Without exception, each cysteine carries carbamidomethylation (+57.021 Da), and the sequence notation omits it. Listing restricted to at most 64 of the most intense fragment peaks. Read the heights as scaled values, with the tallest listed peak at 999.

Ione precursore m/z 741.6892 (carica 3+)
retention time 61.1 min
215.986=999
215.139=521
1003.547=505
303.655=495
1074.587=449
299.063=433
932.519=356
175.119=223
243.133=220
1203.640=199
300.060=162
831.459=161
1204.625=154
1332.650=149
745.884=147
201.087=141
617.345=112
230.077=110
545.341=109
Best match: IENDNFSAEEAATSQALKER
Conf.: firm, 99%
Next best: -
Mods: none; Precursor mass error: +0.3 ppm; Cleavages seen: 10 of 19
Explained peaks:
175.119,y1+
201.087,int(AE)
215.139,a2+
230.077,int(ND)
243.133,b2+
545.341,y4+
745.884,y14++
831.459,y7+
932.519,y8+
1003.547,y9+
1074.587,y10+
1203.640,y11+
1332.650,y12+

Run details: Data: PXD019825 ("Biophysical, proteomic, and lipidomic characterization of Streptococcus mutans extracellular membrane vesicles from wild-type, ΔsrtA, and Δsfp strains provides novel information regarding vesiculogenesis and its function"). The analysed material came from Streptococcus mutans serotype C. Conditions of this sample: material: cytoplasmic membrane; medium: Terleckyj defined medium; genotype: wild type. Enzymatic digestion was performed using trypsin. The peptides were measured on Q Exactive HF.